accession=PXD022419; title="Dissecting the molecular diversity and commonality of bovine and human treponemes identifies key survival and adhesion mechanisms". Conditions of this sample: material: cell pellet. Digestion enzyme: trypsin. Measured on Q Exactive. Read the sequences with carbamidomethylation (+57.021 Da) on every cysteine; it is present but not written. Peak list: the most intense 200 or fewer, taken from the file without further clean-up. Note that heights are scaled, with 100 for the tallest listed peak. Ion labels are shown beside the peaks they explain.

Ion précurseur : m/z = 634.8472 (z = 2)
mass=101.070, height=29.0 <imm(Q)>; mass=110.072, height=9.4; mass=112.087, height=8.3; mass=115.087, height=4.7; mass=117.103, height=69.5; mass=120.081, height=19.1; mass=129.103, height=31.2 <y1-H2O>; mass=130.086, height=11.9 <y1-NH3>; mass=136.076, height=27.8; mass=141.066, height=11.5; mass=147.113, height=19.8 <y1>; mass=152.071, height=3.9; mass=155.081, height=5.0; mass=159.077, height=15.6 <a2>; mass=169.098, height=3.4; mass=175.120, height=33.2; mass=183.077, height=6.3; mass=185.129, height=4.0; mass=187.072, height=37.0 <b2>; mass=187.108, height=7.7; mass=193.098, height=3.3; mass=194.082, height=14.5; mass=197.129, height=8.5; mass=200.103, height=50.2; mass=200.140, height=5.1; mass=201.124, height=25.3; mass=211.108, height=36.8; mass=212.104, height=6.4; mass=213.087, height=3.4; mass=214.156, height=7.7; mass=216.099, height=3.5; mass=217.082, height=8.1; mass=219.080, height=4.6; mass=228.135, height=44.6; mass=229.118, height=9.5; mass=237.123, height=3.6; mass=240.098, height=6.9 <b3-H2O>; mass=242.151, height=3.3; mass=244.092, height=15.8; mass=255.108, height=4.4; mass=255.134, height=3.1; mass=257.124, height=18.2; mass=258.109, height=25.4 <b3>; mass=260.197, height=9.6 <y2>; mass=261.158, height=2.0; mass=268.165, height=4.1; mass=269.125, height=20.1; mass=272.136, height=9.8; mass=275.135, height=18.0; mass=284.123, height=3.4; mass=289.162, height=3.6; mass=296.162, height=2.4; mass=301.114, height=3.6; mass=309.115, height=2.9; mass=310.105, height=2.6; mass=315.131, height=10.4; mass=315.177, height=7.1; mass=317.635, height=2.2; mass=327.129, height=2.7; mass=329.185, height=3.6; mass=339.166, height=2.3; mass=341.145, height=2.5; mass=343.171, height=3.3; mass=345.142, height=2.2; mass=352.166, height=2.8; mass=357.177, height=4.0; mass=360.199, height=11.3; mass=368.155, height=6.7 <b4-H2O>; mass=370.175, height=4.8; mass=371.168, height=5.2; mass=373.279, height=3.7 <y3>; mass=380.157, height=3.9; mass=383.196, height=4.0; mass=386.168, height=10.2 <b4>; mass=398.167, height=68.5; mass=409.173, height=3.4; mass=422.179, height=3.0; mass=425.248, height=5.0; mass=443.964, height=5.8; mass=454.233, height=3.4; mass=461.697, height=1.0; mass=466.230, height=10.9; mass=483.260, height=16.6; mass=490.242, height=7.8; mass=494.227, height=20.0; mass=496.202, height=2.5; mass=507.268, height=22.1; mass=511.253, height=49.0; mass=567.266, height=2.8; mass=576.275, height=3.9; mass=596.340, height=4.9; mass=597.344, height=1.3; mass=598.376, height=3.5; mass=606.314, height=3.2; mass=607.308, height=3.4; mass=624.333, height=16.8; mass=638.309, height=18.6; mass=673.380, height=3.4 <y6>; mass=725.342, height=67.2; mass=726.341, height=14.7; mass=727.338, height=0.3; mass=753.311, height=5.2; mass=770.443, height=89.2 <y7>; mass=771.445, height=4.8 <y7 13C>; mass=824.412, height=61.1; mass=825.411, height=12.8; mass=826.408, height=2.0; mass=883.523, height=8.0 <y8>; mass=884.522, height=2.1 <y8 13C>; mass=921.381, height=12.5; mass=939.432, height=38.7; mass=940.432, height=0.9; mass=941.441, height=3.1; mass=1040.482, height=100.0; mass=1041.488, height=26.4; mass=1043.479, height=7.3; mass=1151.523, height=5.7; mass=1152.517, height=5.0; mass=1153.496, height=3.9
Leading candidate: ADAQLPGNEIIK
Confidence: 99%
Modifications: none
Molecular formula: C55H93N15O19
Calculated monoisotopic mass: 1267.6772 Da
Precursor mass error: +2.1 ppm
Explained intensity: 20%
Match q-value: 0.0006
Protein match: Tetratricopeptide repeat protein (HMPREF9195_01692, A0AA87NT82)
Measured neutral mass: 1267.680 Da
Apparently also in the isolation window: VQTDVSMFANR, charge 2, m/z 634.31; its peaks: y1 175.120, b2 228.135, y2 289.162, b3 329.185, y3 360.199, y4 507.268, y5 638.309, y6 725.342, y7 824.412, y8 939.432, y9 1040.482